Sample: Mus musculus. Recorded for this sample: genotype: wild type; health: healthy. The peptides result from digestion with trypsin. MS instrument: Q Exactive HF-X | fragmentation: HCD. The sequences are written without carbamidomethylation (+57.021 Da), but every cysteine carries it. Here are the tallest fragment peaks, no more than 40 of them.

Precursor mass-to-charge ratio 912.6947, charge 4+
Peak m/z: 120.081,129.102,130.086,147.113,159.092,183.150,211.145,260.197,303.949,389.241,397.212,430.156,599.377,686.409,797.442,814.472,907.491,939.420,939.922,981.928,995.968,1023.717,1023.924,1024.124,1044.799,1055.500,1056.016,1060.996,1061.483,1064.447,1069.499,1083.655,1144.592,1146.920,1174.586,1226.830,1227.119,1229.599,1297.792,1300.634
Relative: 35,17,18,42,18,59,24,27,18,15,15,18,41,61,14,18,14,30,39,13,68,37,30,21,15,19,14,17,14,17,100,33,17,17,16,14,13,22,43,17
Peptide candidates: {"LSWGYGEHNGPIHWNELFPIADGDQQSPIEIK": 0.90}
Modified residues: none
Chemical formula: C167H239N43O50
Mass error: +0.4 ppm
Share of listed intensity explained: 66%
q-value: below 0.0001
Protein match: Carbonic anhydrase 13 (Ca13, Q9D6N1)
Protein positions: 4-35
Order taken from the database: L1-E16, P19-I20, D22-Q25, P28-I29
Fragment ions:
mz,ion
1069.499,b18 2+
995.968,b17 2+
686.409,y6
183.150,internal PI-CO
147.113,y1
599.377,y5
939.922,b16 2+ iso1
120.081,immonium F
939.420,b16 2+
260.197,y2
211.145,internal PI
1229.599,y11
814.472,y7
159.092,immonium W
130.086,y1-NH3
1060.996,b18-NH3 2+
129.102,y1-H2O
1300.634,y12
1174.586,b20 2+
397.212,internal PIAD
389.241,y3
797.442,y7-NH3